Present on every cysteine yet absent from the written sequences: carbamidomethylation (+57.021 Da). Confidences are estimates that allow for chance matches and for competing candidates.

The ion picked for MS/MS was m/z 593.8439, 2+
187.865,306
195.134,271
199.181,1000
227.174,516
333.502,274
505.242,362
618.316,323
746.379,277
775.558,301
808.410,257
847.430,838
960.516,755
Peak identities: y4+ 505.24, y5+ 618.32, y6+ 746.38, y7+ 847.43, y8+ 960.52, b2+ 227.17, a2+ 199.18
Match: LLITQLNTDR
How sure: 99%
Could also be: none found
Theoretical neutral mass: 1185.6717 Da
Error: +1.3 ppm
Backbone bonds with an ion: 5 of 9
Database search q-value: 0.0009
Precursor neutral mass: 1185.673 Da
Order not shown by the fragments: N7-R10

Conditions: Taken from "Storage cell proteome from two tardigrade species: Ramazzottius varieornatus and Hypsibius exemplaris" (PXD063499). The study covers Ramazzottius varieornatus and Hypsibius exemplaris. Experimental condition: material: storage cells; treatment: starved 48 h. Enzyme: trypsin. Which instrument and fragmentation? Orbitrap Exploris 480 and HCD.